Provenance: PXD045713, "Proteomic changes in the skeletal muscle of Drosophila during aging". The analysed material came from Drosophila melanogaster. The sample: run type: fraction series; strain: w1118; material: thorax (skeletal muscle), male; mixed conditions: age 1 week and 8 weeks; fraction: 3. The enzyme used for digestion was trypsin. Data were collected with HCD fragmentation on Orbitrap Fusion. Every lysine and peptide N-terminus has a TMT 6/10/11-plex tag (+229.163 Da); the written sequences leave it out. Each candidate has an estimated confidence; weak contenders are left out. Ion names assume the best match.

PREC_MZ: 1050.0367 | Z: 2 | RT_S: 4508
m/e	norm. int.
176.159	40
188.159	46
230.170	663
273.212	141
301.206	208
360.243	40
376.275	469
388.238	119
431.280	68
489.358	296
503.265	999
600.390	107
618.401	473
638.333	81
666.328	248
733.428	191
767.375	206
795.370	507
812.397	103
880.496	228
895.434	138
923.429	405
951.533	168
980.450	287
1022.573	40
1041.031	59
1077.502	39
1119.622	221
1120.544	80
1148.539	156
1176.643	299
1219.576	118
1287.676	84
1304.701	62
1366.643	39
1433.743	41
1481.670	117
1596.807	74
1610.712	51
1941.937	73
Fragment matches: {"y1": 376.275, "y2": 489.358, "y3": 618.401, "y4": 733.428, "y5": 880.496, "y6": 951.533, "y7": 1022.573, "y8": 1119.622, "y9": 1176.643, "y10": 1304.701, "y11": 1433.743, "y12": 1596.807, "b1": 301.206, "b2": 388.238, "b3": 503.265, "b4": 666.328, "b5": 795.370, "b6": 923.429, "b7": 980.450, "b8": 1077.502, "b9": 1148.539, "b10": 1219.576, "b11": 1366.643, "b12": 1481.670, "b13": 1610.712, "y3-H2O": 600.390, "y10-NH3": 1287.676, "a1": 273.212, "a2": 360.243, "a4": 638.333, "a5": 767.375, "a6": 895.434, "a9": 1120.544, "precursor-H2O²⁺": 1041.031, "intact tag": 230.170}
Candidate: ASDYEQGPAAFDELK, 99%
Molecular formula: C88[13C]8H145N19[15N]2O31; Calculated monoisotopic mass: 2098.0624 Da; Precursor error: -1.7 ppm; Bonds covered: 14 of 14; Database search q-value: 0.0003; Source protein: Hsc70Cb, isoform G (Hsp110, M9MSL3); Location: 686-700; Species: Drosophila melanogaster